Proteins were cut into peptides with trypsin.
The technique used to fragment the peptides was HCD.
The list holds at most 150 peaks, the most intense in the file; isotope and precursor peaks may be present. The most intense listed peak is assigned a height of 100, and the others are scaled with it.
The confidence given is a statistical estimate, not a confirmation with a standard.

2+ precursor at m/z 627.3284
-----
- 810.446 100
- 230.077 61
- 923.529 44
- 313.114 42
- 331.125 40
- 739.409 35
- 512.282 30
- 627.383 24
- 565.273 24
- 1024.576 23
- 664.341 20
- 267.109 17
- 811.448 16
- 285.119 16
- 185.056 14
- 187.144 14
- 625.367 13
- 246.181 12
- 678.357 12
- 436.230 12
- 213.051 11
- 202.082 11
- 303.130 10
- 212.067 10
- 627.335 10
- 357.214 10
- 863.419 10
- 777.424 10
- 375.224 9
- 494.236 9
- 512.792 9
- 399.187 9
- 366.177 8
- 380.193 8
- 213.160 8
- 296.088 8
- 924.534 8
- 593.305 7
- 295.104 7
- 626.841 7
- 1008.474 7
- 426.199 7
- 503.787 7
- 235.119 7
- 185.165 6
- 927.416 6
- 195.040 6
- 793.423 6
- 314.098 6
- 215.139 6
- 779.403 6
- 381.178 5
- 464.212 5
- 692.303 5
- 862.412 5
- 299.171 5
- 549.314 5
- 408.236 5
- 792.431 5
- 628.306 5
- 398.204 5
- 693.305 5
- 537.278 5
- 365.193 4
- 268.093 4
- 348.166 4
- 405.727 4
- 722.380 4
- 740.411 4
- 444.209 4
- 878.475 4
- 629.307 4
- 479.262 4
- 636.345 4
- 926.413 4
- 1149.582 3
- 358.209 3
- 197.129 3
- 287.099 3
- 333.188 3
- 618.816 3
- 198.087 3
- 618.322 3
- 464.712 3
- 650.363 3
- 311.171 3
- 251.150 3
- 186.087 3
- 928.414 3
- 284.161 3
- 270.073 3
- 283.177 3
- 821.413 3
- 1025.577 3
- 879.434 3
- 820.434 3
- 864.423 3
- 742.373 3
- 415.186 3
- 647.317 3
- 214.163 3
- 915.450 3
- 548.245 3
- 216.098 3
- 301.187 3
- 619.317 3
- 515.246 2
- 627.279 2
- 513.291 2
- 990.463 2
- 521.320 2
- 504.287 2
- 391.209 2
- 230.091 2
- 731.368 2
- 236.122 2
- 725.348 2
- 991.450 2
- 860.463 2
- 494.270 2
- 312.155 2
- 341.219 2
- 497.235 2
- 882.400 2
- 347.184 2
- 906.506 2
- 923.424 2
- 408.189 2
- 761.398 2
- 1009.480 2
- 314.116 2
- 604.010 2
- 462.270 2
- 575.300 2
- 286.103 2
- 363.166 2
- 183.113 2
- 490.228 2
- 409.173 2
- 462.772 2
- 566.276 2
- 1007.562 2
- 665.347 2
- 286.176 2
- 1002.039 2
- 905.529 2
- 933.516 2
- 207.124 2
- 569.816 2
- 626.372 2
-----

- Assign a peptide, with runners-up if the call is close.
  DNTLANLHEVK
Reliability: 0.99

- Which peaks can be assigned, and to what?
  y2 (246.181), y3 (375.224), y4 (512.282), y5 (625.367), y6 (739.409), y7 (810.446), y7++ (405.727), y8 (923.529), y8++ (462.270), y9 (1024.576), y9++ (512.792), y10++ (569.816), b2 (230.077), b3 (331.125), b4 (444.209), b5 (515.246), b7 (742.373), b8 (879.434), b9 (1008.474), y3-H2O (357.214), y4-H2O (494.270), y6-NH3 (722.380), y7-H2O (792.431), y7-NH3 (793.423), y8-NH3 (906.506), y9-H2O++ (503.787), b2-H2O (212.067), b2-NH3 (213.051), b3-H2O (313.114), b3-NH3 (314.098), b4-H2O (426.199), b5-H2O (497.235), b7-NH3 (725.348), b8-NH3 (862.412), b9-H2O (990.463), b9-NH3 (991.450), a2 (202.082), a3 (303.130), prec-H2O++ (618.322), prec-NH3++ (618.816), int AN (186.087), int TL-CO (187.144), int TL-H2O (197.129), int NT-H2O (198.087), int TL (215.139), int NT (216.098), int LH (251.150), int HE (267.109), int TLA (286.176), int LAN (299.171), int HEV-H2O (348.166), int NLH (365.193), int HEV (366.177), int LHE (380.193), int ANLH (436.230), int LHEV (479.262), int NLHE (494.236), b3-H2O 13C (314.116), y8++ 13C (462.772), y9-H2O++ 13C (504.287), y9++ 13C (513.291), prec-NH3++ 13C (619.317), y5 13C (626.372), y6 13C (740.411), y7 13C (811.448), y8 13C (924.534), b9 13C (1009.480), y9 13C (1025.577)

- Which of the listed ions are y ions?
  y2, y3, y4, y5, y6, y7, y8, y9 and y10.

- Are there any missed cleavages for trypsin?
  It has none.

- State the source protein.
  Pyruvate flavodoxin/ferrodoxin oxidoreductase (nifJ, Q8KC02), residues 611 to 621.